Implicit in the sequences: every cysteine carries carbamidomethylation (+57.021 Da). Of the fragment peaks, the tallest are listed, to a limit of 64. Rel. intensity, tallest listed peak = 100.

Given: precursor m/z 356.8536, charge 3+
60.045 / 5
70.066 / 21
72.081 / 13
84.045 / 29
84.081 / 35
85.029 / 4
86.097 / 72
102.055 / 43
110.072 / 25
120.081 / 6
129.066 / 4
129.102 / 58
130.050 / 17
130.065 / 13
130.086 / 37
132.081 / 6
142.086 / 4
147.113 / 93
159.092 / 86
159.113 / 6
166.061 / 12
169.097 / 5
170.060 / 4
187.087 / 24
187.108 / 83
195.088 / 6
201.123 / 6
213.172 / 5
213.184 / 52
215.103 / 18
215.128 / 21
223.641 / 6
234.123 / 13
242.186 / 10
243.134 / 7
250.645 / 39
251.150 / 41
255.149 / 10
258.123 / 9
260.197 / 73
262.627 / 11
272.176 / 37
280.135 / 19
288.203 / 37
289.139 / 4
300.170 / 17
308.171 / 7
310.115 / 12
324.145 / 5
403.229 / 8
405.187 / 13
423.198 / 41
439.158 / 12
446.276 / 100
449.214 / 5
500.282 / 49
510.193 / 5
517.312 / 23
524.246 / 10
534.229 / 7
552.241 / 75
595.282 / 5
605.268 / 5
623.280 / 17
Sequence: IHGDEAWLK, very strong
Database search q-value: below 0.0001; Measured neutral mass: 1067.539 Da; Residues the ladder does not order: I1-H2
Peaks accounted for:
60.045 / 5 [?]
70.066 / 21 [?]
72.081 / 13 [?]
84.045 / 29 [immonium E-H2O]
84.081 / 35 [immonium K-NH3]
85.029 / 4 [?]
86.097 / 72 [immonium L/I]
102.055 / 43 [immonium E]
110.072 / 25 [immonium H]
120.081 / 6 [?]
129.066 / 4 [?]
129.102 / 58 [y1-H2O]
130.050 / 17 [?]
130.065 / 13 [?]
130.086 / 37 [y1-NH3]
132.081 / 6 [?]
142.086 / 4 [?]
147.113 / 93 [y1]
159.092 / 86 [immonium W]
159.113 / 6 [?]
166.061 / 12 [?]
169.097 / 5 [?]
170.060 / 4 [?]
187.087 / 24 [?]
187.108 / 83 [?]
195.088 / 6 [int(HG)]
201.123 / 6 [?]
213.172 / 5 [?]
213.184 / 52 [?]
215.103 / 18 [?]
215.128 / 21 [y3-NH3++]
223.641 / 6 [y3++]
234.123 / 13 [?]
242.186 / 10 [y2-H2O]
243.134 / 7 [?]
250.645 / 39 [y4-NH3++]
251.150 / 41 [b2]
255.149 / 10 [?]
258.123 / 9 [int(AW)]
260.197 / 73 [y2]
262.627 / 11 [?]
272.176 / 37 [int(WL-CO)]
280.135 / 19 [?]
288.203 / 37 [?]
289.139 / 4 [?]
300.170 / 17 [int(WL)]
308.171 / 7 [b3]
310.115 / 12 [int(HGD)]
324.145 / 5 [?]
403.229 / 8 [?]
405.187 / 13 [b7++]
423.198 / 41 [b4]
439.158 / 12 [int(HGDE)]
446.276 / 100 [y3]
449.214 / 5 [?]
500.282 / 49 [y4-NH3]
510.193 / 5 [?]
517.312 / 23 [y4]
524.246 / 10 [a5]
534.229 / 7 [b5-H2O]
552.241 / 75 [b5]
595.282 / 5 [a6]
605.268 / 5 [b6-H2O]
623.280 / 17 [b6]

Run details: Sample organism: Cryptococcus neoformans VNI. The protease used was trypsin. Tandem mass spectra were obtained on Q Exactive HF.